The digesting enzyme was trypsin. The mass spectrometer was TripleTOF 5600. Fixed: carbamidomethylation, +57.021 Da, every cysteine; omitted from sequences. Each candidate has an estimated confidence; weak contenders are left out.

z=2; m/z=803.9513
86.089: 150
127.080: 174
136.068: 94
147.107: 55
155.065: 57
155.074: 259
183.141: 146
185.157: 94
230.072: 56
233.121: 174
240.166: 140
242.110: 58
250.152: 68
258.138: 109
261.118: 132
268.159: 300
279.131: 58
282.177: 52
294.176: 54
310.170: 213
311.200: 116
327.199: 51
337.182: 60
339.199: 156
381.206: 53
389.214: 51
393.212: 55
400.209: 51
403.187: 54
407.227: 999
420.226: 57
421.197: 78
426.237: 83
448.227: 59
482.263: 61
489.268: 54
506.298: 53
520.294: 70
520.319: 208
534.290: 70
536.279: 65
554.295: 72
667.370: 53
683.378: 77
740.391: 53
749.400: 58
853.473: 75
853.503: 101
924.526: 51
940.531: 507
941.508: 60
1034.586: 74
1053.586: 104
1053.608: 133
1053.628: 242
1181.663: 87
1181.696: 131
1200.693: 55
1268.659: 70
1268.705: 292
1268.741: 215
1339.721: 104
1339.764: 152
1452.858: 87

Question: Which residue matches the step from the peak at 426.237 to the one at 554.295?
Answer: The observed gap, 128.058, agrees with the residue mass of glutamine (Q), 128.059.

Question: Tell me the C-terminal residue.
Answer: Lysine (K).

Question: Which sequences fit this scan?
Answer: GPLASQISGLYLPYK - 0.99

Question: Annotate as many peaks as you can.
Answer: y3+ (407.227) | y4+ (520.319) | y5+ (683.378) | y7+ (853.473) | y8+ (940.531) | y9+ (1053.608) | y10+ (1181.663) | y11+ (1268.705) | y12+ (1339.721) | b4+ (339.199) | b5+ (426.237) | b6+ (554.295) | b7+ (667.370) | b10+ (924.526) | b3-H2O+ (250.152) | b6-H2O+ (536.279) | a3+ (240.166)

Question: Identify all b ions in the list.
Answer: b4, b5, b6, b7 and b10.

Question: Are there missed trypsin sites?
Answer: None present.

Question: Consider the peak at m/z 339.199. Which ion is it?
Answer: The ion at m/z 339.199 is b4+, corresponding to the first 4 residues (GPLA), charge 1+.

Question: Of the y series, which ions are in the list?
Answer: y3, y4, y5, y7, y8, y9, y10, y11 and y12.